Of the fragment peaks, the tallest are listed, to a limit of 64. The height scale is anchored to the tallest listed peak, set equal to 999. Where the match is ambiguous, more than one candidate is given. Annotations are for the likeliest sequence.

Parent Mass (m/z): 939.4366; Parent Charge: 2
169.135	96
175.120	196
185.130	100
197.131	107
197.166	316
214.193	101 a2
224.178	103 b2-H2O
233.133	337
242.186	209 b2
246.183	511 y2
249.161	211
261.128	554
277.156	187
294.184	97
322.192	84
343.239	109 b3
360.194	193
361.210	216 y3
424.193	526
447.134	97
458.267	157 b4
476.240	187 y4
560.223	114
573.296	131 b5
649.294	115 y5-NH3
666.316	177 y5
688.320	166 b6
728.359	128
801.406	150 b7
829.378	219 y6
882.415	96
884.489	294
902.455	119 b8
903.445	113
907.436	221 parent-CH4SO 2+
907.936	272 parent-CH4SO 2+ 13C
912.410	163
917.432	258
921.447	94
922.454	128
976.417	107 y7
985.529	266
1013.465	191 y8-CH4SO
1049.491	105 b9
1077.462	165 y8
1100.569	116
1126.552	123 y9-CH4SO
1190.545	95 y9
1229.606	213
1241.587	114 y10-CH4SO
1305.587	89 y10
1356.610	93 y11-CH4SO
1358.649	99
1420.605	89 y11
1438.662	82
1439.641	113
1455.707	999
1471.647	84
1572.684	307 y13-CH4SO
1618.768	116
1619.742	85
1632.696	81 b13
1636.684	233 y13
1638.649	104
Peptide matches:
1. KITDDDLTM[+15.9949]YW[+3.9949]DDVK (fairly high)
Chemical formula: C81H124N18O31S; Theoretical neutral mass: 1876.8401 Da; Error: +9.9 ppm; Observed mass: 1876.859 Da

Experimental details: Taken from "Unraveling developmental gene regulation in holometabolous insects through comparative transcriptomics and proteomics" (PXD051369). The biological material was derived from Bombyx mori. The sample: material: whole animal; time: egg, freshly laid (white); stage: egg. Peptides were generated by digestion with trypsin. MS2 spectra: HCD, acquired on Orbitrap Exploris 480.